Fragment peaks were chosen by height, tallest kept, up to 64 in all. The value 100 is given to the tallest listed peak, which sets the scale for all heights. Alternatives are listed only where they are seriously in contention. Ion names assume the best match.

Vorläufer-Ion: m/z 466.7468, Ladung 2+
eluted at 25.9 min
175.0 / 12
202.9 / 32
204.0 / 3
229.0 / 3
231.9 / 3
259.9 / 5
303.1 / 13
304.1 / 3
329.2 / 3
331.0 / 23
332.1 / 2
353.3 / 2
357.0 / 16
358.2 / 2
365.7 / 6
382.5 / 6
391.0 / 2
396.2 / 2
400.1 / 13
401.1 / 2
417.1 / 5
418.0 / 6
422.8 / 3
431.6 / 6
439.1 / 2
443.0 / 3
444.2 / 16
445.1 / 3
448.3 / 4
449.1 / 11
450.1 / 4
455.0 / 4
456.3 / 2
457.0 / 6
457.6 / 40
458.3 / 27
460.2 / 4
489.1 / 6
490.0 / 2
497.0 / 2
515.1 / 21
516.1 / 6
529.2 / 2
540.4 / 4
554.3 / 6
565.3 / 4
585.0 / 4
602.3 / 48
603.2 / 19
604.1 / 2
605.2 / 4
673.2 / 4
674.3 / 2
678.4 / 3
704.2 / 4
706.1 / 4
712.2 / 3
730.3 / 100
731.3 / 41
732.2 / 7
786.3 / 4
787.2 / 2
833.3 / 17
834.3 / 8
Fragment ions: y4 (444.2); y5 (515.1); y6 (602.3); y8 (730.3); y9 (833.3); b2 (202.9); b3 (259.9); b4 (331.0); b5 (418.0); b6 (489.1); b9 (786.3); y8-H2O (712.2); b5-H2O (400.1); a2 (175.0); a3 (231.9); a4 (303.1); precursor-H2O 2+ (457.6); y4 isotope (445.1); b6 isotope (490.0); y5 isotope (516.1); y6 isotope (603.2); y8 isotope (731.3); b9 isotope (787.2); y9 isotope (834.3)
Leading candidate: VCGASASPLK
Match confidence: firm, 99%
Modifications: none; Chemical formula: C39H69N11O13S; Calculated monoisotopic mass: 931.4797 Da; Mass error: -0.7 ppm; Backbone bonds with an ion: 7 of 9; Observed mass: 931.479 Da; Order not shown by the fragments: S7-L9

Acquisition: The digestion used trypsin. The data were collected using CID fragmentation. Fragment tolerance: 0.5 m/z.